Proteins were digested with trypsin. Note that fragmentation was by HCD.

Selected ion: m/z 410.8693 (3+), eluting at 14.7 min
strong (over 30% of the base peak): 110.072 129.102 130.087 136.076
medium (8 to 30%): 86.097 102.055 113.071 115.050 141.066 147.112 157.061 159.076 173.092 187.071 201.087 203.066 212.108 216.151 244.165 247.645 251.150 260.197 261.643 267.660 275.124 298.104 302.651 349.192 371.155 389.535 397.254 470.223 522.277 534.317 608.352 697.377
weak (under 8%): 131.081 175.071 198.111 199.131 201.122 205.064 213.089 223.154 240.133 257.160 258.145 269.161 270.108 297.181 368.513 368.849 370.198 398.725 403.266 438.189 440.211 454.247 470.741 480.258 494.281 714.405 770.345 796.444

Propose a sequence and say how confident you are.
M(+15.99)GTEVYHHLK - 0.99

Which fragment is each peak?
y1 147.112, y2 260.197, y3 397.254, y3++ 199.131, y4 534.317, y4++ 267.660, y5 697.377, y5++ 349.192, y6 796.444, y6++ 398.725, b2 205.064, y1-H2O 129.102, y1-NH3 130.087, y7-H2O++ 454.247, b2-CH4SO 141.066, b4-CH4SO 371.155, b5-CH4SO 470.223, b7-CH4SO 770.345, precursor-CH4SO+++ 389.535, internal YHH 438.189, imm L/I 86.097, imm E 102.055, imm H 110.072, imm Y 136.076

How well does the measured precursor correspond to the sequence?
-0.2 ppm, based on a calculated m/z of 410.8694.